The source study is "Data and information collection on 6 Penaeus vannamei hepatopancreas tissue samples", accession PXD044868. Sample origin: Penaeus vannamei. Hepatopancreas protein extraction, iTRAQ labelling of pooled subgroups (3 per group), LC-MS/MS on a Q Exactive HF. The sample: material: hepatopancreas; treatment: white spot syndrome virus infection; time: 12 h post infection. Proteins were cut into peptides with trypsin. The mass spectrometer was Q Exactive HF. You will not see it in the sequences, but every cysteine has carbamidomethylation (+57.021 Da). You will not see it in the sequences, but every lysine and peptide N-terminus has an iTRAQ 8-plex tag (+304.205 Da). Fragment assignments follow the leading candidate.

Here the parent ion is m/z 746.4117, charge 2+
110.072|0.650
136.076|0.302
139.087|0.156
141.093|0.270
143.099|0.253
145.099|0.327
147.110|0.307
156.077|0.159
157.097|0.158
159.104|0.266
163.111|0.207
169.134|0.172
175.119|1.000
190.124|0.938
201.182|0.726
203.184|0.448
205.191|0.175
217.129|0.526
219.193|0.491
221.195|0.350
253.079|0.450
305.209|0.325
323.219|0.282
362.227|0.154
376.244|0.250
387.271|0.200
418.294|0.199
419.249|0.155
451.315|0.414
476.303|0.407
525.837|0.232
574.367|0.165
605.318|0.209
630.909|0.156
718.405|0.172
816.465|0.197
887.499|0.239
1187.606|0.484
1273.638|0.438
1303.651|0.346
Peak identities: 175.119 [y1 +R] | 887.499 [y8] | 362.227 [b1 +G] | 605.318 [b3 +QD] | 718.405 [b4 +L]
Shortlist:
#1 GQDLINSVADR (fairly confident, 90%)
Cleavages seen: 4 of 10; Order not fixed by the main ion series: Q2-D3, I5-D10